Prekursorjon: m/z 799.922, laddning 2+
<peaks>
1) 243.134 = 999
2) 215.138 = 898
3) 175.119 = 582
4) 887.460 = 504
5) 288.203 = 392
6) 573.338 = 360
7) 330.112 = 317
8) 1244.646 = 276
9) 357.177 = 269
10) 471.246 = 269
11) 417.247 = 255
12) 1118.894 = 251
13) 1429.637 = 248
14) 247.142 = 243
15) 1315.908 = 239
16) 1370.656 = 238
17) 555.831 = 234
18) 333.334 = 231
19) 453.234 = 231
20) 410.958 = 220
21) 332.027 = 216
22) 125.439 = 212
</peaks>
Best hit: ELLDQLENAGVEIR (near certain)
Calculated monoisotopic mass: 1597.8312 Da
Explained intensity: 62%
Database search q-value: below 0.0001
Source protein: Gamma-glutamyl phosphate reductase (proA, P39821)
Organism: Bacillus subtilis
Order not shown by the fragments: E1-L2, L3-D4, Q5-L6, E7-A9, G10-V11
Peak identities: 175.119 y1, 215.138 a2, 243.134 b2, 288.203 y2, 357.177 internal LDQ, 417.247 y3, 453.234 b4-H2O, 471.246 b4, 573.338 y5, 887.460 y8

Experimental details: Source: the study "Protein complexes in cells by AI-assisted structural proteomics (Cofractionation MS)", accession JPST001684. In terms of species, the sample is from Bacillus subtilis subsp. subtilis str. 168. Sample details: strain: 168. The peptides result from digestion with trypsin. Note that the instrument was Q Exactive.